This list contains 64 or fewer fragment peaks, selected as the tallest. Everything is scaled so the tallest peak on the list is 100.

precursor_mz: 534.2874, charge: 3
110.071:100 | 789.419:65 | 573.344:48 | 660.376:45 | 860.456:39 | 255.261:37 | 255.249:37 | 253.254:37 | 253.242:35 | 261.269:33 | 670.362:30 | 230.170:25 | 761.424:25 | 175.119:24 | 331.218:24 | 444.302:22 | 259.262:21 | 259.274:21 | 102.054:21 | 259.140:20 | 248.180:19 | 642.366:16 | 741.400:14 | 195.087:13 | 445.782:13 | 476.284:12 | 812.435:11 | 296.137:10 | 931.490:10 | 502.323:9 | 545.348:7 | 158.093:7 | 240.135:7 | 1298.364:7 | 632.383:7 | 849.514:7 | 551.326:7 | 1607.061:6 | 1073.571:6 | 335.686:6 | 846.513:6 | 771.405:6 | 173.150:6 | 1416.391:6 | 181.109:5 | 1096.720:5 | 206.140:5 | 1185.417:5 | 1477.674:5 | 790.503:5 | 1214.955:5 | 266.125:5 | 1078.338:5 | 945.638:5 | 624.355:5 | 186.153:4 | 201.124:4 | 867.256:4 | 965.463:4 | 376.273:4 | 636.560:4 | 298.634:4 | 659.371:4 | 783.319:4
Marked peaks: y1 +R at 175.119 | y4 +TVT at 476.284 | y6 +HG at 670.362 | y6^2 at 335.686 | y7 +A at 741.400 | y8 +A at 812.435 | b1 +[+229.1629]-T at 331.218 | b2 +I at 444.302 | b3 +E at 573.344 | b4 +S at 660.376 | b5 +E at 789.419 | b6 +A at 860.456 | b7 +A at 931.490 | y1-NH3 at 158.093 | y2-NH3 at 259.140 | b4-H2O at 642.366 | b5-H2O at 771.405 | a3 at 545.348 | a4 at 632.383 | a5 at 761.424 | internal-HG at 195.087 | internal-TV at 201.124 | internal-AHG at 266.125 | internal-HGT at 296.137 | imm. E at 102.054 | imm. H at 110.071 | tag ion at 230.170
Possible identities:
1) [+229.1629]-TIESEAAHGTVTR (0.99)
Modifications: a TMT 6/10/11-plex tag on the N-terminus | Molecular formula: C64[13C]4H114N19[15N]O24 | Theoretical neutral mass: 1599.8419 Da | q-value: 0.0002 | Order taken from the database: H8-G9, T10-T12

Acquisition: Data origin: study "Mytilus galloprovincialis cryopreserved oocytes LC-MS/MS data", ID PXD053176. Species of origin: Mytilus galloprovincialis. Conditions of this sample: material: oocytes; multiplexed conditions: seawater control, DMSO 1.5 M, ethylene glycol 1.5 M, each cryoprotectant with flash freezing or monitored slow freezing; fraction: 6. Cleavage enzyme: trypsin. The instrument in this experiment was LTQ Orbitrap Elite.